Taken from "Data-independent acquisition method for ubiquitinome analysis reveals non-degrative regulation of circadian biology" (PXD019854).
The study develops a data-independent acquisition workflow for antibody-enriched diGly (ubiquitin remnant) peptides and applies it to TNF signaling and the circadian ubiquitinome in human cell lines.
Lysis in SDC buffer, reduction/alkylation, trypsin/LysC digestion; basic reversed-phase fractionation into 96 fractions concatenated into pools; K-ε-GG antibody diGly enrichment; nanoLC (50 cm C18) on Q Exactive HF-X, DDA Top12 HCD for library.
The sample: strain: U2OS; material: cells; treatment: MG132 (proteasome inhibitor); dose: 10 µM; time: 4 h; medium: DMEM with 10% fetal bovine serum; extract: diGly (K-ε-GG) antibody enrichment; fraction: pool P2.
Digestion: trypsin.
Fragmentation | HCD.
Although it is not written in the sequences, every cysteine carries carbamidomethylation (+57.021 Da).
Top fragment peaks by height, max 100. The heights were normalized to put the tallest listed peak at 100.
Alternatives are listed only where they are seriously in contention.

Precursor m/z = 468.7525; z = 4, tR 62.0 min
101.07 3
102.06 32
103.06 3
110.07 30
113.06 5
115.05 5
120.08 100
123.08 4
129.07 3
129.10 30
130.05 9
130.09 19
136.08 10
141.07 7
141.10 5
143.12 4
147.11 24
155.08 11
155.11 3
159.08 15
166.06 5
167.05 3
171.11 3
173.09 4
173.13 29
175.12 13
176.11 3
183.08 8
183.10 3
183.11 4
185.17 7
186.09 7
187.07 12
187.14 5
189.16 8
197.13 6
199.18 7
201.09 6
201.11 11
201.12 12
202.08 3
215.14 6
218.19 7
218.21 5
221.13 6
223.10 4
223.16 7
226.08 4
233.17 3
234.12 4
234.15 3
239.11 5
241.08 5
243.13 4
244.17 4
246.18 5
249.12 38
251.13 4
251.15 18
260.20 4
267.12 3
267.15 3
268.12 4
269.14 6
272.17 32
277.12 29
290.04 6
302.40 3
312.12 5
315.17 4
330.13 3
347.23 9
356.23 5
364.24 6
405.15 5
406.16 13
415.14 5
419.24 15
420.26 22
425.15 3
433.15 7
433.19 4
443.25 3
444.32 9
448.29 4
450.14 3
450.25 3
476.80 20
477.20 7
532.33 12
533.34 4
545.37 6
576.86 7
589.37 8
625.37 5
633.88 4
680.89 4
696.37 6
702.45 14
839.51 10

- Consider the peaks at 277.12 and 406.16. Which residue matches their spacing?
  They sit 129.04 apart, and that matches glutamate (E) (residue mass 129.04).

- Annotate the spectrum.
  y1 +K at 147.11; y2 +V at 246.18; y3 +T at 347.23; y4 +K[GG] at 589.37; y4^3 at 197.13; y5 +L at 702.45; y6 +H at 839.51; y6^2 at 420.26; y7^2 +L at 476.80; y9^2 +SL at 576.86; y10^2 +N at 633.88; b2 +FE at 277.12; b3 +E at 406.16; b4 +A at 477.20; y1-18 at 129.10; y1-17 at 130.09; y10-17^2 at 625.37; a2 at 249.12; EEA-18 internal at 312.12; NSL internal at 315.17; EEA internal at 330.13; LLH internal at 364.24; immonium E at 102.06; immonium H at 110.07; immonium F at 120.08

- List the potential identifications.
  FEEAENSLLHLK[GG]TVK 99%

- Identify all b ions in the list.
  b2, b3 and b4.

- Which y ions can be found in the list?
  y1, y2, y3, y4, y5, y6, y7, y9 and y10.

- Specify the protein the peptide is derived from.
  Serum paraoxonase/arylesterase 2 (PON2, Q15165), residues 145 to 159.